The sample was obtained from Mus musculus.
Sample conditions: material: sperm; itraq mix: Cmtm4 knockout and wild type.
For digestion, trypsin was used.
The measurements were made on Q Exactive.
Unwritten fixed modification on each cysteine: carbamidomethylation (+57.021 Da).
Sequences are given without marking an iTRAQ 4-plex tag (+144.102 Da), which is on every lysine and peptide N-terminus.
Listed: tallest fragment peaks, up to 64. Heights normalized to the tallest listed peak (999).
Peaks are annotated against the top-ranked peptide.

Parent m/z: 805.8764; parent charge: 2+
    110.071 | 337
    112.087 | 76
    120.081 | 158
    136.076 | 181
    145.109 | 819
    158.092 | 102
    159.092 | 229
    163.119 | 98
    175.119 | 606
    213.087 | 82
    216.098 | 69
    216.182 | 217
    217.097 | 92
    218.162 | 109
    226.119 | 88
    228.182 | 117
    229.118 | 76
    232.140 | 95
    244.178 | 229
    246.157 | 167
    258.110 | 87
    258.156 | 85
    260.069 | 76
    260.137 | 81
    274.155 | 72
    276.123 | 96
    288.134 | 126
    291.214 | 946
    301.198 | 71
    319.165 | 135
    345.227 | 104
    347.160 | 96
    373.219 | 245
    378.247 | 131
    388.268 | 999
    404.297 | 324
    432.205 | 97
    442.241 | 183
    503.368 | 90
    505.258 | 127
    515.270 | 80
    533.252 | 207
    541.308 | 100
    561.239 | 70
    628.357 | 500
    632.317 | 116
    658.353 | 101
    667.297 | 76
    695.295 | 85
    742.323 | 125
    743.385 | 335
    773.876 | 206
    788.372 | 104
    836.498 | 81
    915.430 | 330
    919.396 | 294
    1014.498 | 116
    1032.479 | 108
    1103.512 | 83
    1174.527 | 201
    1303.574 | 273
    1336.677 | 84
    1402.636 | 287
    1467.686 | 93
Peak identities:
m/z 112.087: imm. R-NH3
m/z 145.109: cleaved tag
m/z 158.092: y1-NH3+
m/z 159.092: imm. W
m/z 175.119: y1+
m/z 216.182: a1+
m/z 244.178: b1+
m/z 258.156: y2-CH4SO+
m/z 345.227: a2+
m/z 373.219: b2+
m/z 505.258: a3+
m/z 515.270: y4-CH4SO+
m/z 533.252: b3+
m/z 628.357: y5-CH4SO+
m/z 632.317: b4+
m/z 743.385: y6-CH4SO+
m/z 773.876: p-CH4SO++
m/z 915.430: y8-CH4SO+
m/z 919.396: b7+
m/z 1014.498: y9-CH4SO+
m/z 1032.479: b8+
m/z 1103.512: b9+
m/z 1174.527: y10-CH4SO+
m/z 1303.574: y11-CH4SO+
Proposed peptide: VECVGDDIAWM(ox)R, probability 99%
Modified residues: oxidation on M11
Elemental formula: C65[13C]3H107N18[15N]O22S2
Theoretical neutral mass: 1609.7350 Da
Mass error: +2.0 ppm
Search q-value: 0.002
Protein: Phosphoenolpyruvate carboxykinase [GTP], mitochondrial (Pck2, Q8BH04)
Residues: 323-334
Taxon: Mus musculus